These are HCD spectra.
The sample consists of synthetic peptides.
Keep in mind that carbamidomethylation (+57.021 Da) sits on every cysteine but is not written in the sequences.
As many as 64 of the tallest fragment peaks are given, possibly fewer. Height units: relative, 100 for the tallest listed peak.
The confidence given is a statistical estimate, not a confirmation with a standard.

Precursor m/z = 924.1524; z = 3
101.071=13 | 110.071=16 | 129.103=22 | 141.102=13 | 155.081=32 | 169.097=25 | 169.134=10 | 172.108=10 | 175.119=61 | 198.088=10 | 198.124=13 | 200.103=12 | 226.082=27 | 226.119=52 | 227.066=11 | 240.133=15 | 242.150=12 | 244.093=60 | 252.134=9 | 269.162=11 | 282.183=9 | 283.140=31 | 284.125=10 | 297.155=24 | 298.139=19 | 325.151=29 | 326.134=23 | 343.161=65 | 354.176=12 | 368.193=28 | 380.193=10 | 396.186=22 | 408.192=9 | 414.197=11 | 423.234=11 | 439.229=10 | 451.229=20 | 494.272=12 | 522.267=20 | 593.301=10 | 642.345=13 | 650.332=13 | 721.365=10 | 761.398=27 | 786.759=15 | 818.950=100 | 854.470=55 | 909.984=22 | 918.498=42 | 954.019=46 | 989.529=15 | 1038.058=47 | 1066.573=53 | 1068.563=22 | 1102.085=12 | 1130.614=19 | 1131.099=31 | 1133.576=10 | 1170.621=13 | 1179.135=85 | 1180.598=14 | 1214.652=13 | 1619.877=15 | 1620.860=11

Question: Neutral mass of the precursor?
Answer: Computed: 2769.435 Da. Method: (m/z − 1.00728) × 3.

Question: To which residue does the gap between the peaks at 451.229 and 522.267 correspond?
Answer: Observed 71.038, residue mass 71.037, matched to alanine (A).

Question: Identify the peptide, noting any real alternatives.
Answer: QDVAPGAGPAAQAPALAQAPARPAAAFER (prob. 0.99)

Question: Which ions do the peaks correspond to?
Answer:
101.071  a1+
141.102  int AP-CO
155.081  int PG
169.097  int AP
172.108  int AQ-CO
175.119  y1+
200.103  int AQ
226.082  b2-H2O+
226.119  y3++
227.066  b2-NH3+
240.133  int PAA
244.093  b2+
282.183  int PAL
283.140  int PGAG
297.155  y5++
325.151  b3-H2O+
326.134  b3-NH3+
343.161  b3+
368.193  int PAAQ
380.193  int PGAGP
396.186  b4-H2O+
414.197  b4+
439.229  int PAAQA
451.229  y3+
522.267  y4+
593.301  y5+
761.398  y7+
818.950  y16++
854.470  y17++
909.984  y18-NH3++
918.498  y18++
954.019  y19++
989.529  y20++
1038.058  y21++
1066.573  y22++
1068.563  y10-NH3+
1102.085  y23++
1130.614  y24++
1170.621  y25-NH3++
1179.135  y25++
1214.652  y26++
1619.877  y16-NH3+